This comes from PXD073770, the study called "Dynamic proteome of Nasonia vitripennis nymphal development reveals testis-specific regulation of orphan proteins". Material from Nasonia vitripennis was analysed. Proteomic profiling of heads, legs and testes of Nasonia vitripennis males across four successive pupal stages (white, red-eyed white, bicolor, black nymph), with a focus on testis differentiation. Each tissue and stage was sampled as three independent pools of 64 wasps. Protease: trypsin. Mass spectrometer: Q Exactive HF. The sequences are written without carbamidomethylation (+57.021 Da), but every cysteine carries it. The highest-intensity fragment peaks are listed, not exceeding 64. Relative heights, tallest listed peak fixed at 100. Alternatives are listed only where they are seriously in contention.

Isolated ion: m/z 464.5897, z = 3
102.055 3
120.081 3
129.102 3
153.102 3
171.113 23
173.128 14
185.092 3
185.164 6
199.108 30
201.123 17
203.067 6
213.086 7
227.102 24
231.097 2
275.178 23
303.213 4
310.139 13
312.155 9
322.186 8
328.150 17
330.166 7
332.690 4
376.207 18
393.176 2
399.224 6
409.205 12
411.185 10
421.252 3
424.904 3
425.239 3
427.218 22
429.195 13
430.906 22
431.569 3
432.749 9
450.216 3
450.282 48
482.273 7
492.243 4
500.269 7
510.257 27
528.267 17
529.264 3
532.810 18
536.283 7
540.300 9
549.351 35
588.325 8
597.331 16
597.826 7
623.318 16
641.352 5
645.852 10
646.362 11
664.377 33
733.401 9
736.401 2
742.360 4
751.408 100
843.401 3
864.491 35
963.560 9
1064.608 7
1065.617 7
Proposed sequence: TPETVISDVFRK - 0.99
Modifications: none
Precursor error: +1.2 ppm
Intensity explained: 89%
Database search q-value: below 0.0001
From protein: Uncharacterized protein (A0A7M7Q3P4)
Observed mass: 1390.747 Da
Interpreted peaks: 751.41 y6 | 450.28 y3 | 864.49 y7 | 549.35 y4 | 664.38 y5 | 199.11 b2 | 510.26 b5-H2O | 227.10 int(PE) | 171.11 a2 | 275.18 y4^2 | 427.22 int(PETV) | 430.91 y11^3 | 532.81 y9^2 | 376.21 y6^2 | 528.27 b5 | 328.15 b3 | 201.12 int(TV) | 623.32 b11^2 | 597.33 y10^2 | 173.13 int(TV-CO) | 429.20 b4 | 310.14 b3-H2O | 646.36 y5-H2O | 645.85 y11^2 | 411.19 b4-H2O | 432.75 y7^2 | 312.16 int(ETV-H2O) | 540.30 int(PETVI) | 963.56 y8 | 733.40 y6-H2O | 588.33 y10-H2O^2 | 213.09 int(ET-H2O) | 1065.62 y9 isotope | 1064.61 y9 | 330.17 int(ETV) | 500.27 a5 | 203.07 int(SD) | 641.35 b6 | 303.21 y2 | 332.69 y5^2 | 120.08 immonium F | 843.40 b8 | 129.10 y1-H2O | 102.06 immonium E | 231.10 int(ET)